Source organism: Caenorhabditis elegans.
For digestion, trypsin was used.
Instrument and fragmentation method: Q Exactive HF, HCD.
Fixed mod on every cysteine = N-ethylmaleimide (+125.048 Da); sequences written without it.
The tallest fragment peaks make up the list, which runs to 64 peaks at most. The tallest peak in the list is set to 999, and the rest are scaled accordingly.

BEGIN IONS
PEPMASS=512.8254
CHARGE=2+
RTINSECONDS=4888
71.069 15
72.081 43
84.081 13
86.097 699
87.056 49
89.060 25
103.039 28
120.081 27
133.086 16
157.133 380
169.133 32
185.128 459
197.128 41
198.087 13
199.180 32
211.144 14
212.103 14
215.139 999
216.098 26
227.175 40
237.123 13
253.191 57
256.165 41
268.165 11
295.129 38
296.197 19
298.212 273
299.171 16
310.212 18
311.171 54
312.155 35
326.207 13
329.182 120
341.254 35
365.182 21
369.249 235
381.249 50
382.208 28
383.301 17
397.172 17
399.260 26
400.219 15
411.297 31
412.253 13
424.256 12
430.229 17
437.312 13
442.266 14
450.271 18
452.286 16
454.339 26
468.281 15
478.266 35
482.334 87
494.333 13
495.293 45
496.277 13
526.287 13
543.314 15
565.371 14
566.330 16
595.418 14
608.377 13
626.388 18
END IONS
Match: ALIAIITNPV
Est. probability: 0.99
Mods: none
Molecular formula: C48H85N11O13
Monoisotopic mass: 1023.6328 Da
Mass error: +3.3 ppm
Share of listed intensity explained: 83%
Bonds covered: 7 of 9
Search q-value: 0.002
Taxon: Caenorhabditis elegans
Residues the ladder does not order: A1-L2, P9-V10
Annotated peaks: y2 = 215.14, imm. L/I = 86.10, b2 = 185.13, a2 = 157.13, b3 = 298.21, b4 = 369.25, y3 = 329.18, b5 = 482.33, y3-H2O = 311.17, imm. N = 87.06, imm. V = 72.08, y2-H2O = 197.13, int(LI) = 227.18, a4 = 341.25, y3-NH3 = 312.16, int(LI-CO) = 199.18, int(LIAI) = 411.30, int(AIIT) = 399.26, int(TN) = 216.10, a5 = 454.34, y4 = 430.23, y5 = 543.31, int(NP) = 212.10, int(IITN) = 442.27, b6 = 595.42, y5-NH3 = 526.29, int(TN-H2O) = 198.09